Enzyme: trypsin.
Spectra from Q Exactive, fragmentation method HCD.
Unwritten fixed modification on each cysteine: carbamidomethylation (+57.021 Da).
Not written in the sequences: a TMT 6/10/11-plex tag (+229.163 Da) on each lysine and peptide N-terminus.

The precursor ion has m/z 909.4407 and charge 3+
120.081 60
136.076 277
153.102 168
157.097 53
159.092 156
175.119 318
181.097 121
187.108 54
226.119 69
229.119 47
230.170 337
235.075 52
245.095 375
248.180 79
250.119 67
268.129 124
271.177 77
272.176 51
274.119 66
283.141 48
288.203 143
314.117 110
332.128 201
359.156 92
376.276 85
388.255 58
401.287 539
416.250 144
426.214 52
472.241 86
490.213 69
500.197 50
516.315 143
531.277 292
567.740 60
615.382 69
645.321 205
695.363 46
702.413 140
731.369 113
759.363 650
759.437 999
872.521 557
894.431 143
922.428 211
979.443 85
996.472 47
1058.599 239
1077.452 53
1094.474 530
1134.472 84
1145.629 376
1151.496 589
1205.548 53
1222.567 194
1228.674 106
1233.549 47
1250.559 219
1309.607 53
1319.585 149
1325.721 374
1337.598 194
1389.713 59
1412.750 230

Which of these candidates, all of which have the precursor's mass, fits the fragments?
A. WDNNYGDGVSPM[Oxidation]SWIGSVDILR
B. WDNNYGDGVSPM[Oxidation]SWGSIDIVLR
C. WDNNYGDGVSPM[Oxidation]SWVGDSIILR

Candidate A. How many b and y ions does each candidate match? 22 for A, 18 for B and 18 for C.

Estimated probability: 0.99
Annotated peaks: Y immonium (136.076), int(GV) (157.097), W immonium (159.092), y1 (175.119), int(VS) (187.108), int(DI) (229.119), tag ion (230.170), int(M[Oxidation]S) (235.075), int(PM[Oxidation]) (245.095), y2-NH3 (271.177), int(SW) (274.119), y2 (288.203), int(SPM[Oxidation]-H2O) (314.117), int(SPM[Oxidation]) (332.128), int(DGVS) (359.156), a1 (388.255), y3 (401.287), b1 (416.250), y4 (516.315), b2 (531.277), y5 (615.382), b3 (645.321), y12++ (695.363), y6 (702.413), a4 (731.369), b4 (759.363), y7 (759.437), y8 (872.521), y17-NH3++ (894.431), b5 (922.428), b6 (979.443), y9 (1058.599), b7-NH3 (1077.452), b7 (1094.474), b8-NH3 (1134.472), y10 (1145.629), b8 (1151.496), a9 (1222.567), y11-CH4SO (1228.674), b9-NH3 (1233.549), b9 (1250.559), a10 (1309.607), b10-H2O (1319.585), y12-CH4SO (1325.721), b10 (1337.598), y12 (1389.713), y13-CH4SO (1412.750)